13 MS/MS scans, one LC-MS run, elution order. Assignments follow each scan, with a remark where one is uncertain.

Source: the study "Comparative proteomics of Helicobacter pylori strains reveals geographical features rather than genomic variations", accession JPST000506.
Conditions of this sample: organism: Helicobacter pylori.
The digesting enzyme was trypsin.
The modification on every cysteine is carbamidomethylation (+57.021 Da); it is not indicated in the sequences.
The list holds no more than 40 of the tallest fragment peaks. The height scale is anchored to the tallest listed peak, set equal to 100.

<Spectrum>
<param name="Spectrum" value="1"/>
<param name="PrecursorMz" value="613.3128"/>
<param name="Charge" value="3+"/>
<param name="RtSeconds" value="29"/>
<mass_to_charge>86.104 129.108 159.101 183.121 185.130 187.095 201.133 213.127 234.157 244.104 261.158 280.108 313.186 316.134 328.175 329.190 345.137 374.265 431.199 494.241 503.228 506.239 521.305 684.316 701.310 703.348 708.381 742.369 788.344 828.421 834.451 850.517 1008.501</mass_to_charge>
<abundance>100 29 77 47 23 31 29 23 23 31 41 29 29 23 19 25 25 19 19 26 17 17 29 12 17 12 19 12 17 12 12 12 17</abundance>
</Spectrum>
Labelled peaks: -
Ranked matches: not identified

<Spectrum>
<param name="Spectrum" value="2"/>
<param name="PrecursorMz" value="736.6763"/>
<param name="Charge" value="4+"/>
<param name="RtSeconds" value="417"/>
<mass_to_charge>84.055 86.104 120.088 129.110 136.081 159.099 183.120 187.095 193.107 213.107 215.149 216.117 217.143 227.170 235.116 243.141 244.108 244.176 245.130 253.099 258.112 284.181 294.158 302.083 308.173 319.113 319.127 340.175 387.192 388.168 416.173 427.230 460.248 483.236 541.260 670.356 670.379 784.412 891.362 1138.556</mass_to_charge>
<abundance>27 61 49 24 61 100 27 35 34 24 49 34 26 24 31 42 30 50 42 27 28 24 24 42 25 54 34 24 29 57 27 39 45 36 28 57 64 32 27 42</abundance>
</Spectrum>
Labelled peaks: -
Ranked matches: no confident match

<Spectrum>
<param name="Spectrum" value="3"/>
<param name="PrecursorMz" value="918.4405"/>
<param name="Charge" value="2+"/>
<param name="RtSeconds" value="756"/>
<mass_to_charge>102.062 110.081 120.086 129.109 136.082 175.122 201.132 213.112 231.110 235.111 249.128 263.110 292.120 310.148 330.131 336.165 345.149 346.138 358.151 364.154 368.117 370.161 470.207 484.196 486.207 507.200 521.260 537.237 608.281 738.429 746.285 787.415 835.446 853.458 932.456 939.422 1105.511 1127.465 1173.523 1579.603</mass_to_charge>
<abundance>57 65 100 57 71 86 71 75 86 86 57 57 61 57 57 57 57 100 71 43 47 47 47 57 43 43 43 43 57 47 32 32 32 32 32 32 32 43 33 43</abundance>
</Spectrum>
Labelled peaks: -
Ranked matches: none found

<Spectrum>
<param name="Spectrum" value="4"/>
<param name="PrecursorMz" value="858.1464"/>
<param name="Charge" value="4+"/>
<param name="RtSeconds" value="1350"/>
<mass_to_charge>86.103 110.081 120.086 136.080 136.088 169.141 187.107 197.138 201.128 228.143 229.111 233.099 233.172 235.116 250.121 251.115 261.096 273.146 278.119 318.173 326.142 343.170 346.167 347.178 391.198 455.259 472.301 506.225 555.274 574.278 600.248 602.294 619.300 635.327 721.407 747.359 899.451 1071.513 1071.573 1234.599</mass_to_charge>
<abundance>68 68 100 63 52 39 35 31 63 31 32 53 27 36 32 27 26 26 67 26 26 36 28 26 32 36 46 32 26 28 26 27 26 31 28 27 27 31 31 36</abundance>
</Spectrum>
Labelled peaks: -
Ranked matches: no reliable match

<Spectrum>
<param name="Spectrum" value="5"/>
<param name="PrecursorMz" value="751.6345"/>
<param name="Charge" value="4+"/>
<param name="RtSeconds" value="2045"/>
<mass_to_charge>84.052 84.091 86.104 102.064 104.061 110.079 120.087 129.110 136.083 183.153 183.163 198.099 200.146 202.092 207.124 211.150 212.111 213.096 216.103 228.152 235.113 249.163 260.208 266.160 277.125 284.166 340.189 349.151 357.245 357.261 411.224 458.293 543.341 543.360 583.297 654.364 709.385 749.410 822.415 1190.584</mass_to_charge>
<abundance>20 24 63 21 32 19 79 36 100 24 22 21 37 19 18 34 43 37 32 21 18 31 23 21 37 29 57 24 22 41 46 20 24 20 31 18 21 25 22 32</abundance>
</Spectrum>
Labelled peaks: 1190.58 (y10+); 583.30 (b6-H2O+); 749.41 (y6+); 357.25 (y3+); 458.29 (y4+)
Ranked matches:
- NSINTAPLEALNAYLLDPNTEYQTPLK (35%)
- NSINTAPLEALNAYLIDPNTEYQTPLK (20%)
- something unlisted (45%)

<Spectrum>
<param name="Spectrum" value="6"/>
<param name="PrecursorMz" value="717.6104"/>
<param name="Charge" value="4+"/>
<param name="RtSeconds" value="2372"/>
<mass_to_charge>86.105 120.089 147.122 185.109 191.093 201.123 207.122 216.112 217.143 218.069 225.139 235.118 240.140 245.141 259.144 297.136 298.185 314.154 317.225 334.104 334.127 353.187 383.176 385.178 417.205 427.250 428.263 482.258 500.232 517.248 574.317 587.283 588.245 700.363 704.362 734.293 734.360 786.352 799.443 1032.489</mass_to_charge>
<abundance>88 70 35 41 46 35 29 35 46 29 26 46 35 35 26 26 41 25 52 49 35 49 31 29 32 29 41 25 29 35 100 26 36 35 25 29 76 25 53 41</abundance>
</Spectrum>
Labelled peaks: 574.32 (y6+); 734.36 (y7+); 799.44 (b8-H2O+); 317.23 (y3+); 334.10 (int SMD); 1032.49 (y10+); 298.19 (b3+); 428.26 (y4-H2O+); 700.36 (b7-H2O+); 517.25 (int PFSQG); 259.14 (y5++)
Ranked matches:
- LPSVSFSVISMDLPFSQGQICGAEGIK (60%)
- something unlisted (40%)

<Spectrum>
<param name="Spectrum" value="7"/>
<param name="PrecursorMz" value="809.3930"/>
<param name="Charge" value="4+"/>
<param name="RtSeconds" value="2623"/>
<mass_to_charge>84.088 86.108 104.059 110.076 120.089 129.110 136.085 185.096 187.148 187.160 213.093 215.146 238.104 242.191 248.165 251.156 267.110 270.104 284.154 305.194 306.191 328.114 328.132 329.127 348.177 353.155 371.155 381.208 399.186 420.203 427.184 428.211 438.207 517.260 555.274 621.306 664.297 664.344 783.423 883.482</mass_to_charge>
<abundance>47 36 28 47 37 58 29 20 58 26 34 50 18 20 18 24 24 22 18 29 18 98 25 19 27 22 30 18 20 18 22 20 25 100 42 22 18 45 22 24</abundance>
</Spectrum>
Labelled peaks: 517.26 (y5+); 187.15 (a2+); 215.15 (b2+); 110.08 (imm(H)); 664.34 (y6+); 305.19 (y3+); 427.18 (int PDDV); 420.20 (y4+); 248.17 (y2+)
Ranked matches:
- TLLNPDDVM[+15.9949]DGVASMIHEVGIEAM[+15.9949]FPDGTK (25%)
- TLLNPDDVMDGVASM[+15.9949]IHEVGIEAM[+15.9949]FPDGTK (20%)
- TLLNPDDVM[+15.9949]DGVASM[+15.9949]IHEVGIEAMFPDGTK (15%)
- something unlisted (40%)

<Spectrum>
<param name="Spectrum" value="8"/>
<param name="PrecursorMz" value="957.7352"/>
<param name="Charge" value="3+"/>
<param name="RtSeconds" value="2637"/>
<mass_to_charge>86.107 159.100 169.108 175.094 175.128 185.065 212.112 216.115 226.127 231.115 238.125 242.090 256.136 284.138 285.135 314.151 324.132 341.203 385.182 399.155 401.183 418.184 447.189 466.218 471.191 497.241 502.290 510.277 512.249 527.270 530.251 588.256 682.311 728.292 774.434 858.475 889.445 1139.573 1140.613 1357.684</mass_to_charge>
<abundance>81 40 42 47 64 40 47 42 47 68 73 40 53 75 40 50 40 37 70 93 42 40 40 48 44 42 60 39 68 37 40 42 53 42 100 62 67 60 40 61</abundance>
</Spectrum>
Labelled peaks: 466.22 (b4+)
Ranked matches:
- EAQHM[+15.9949]PKGFFDPYSSNLNHWDSTF (60%)
- GGSGGSYGRGSRGGSGGSYGGGGSGGGYGGGSGSR selected as M+1 (10%)
- something unlisted (30%)

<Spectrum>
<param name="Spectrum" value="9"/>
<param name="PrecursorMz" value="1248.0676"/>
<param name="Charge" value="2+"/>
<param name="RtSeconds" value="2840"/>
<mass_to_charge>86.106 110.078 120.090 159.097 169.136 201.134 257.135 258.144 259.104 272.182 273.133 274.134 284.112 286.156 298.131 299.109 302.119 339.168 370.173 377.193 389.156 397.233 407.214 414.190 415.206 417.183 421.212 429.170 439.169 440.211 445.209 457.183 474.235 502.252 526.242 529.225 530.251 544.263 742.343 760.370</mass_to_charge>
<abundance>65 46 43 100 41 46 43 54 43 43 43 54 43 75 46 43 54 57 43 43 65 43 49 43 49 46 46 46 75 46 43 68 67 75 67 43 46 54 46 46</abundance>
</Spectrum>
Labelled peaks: 286.16 (b2+); 415.21 (b3+)
Ranked matches:
- REETQTYDGSEIRMYMEQTK (50%)
- something unlisted (50%)

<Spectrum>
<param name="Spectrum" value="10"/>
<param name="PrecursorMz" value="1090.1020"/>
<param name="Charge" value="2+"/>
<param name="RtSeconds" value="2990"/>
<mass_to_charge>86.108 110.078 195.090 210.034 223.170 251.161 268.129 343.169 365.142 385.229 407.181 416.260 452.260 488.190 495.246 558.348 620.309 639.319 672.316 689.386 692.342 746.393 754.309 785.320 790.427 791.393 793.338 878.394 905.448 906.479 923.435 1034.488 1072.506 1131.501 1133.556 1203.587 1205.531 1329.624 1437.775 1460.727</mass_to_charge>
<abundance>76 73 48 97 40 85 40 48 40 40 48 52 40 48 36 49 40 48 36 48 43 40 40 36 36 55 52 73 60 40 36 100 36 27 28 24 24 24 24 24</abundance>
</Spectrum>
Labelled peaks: -
Ranked matches: not identified

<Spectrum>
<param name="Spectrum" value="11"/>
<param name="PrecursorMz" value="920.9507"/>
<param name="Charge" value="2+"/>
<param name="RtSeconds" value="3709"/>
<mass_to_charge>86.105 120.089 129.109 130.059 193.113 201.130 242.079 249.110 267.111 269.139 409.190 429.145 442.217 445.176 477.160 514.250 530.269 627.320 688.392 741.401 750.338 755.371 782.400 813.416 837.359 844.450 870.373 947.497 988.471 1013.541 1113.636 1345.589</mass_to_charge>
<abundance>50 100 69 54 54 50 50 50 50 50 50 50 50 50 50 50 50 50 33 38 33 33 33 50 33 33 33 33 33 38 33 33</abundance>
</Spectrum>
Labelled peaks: -
Ranked matches: no confident match

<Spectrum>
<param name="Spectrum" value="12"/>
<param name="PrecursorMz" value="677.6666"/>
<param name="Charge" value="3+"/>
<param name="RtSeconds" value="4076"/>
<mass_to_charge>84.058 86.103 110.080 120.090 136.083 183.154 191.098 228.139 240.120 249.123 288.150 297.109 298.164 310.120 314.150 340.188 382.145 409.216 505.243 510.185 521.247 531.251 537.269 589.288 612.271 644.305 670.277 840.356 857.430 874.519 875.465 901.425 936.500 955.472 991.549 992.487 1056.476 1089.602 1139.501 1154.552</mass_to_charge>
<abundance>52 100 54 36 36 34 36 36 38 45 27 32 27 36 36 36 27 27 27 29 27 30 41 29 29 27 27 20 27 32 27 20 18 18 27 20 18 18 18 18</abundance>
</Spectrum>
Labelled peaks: -
Ranked matches: no peptide assigned

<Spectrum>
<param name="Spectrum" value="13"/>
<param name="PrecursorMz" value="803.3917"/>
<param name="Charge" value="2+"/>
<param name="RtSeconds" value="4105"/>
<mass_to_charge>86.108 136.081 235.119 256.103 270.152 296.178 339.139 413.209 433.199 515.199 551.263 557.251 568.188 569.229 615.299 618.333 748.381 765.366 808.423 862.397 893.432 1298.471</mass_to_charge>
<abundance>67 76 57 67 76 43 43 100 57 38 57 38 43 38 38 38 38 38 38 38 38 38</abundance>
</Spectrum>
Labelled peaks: -
Ranked matches: no reliable match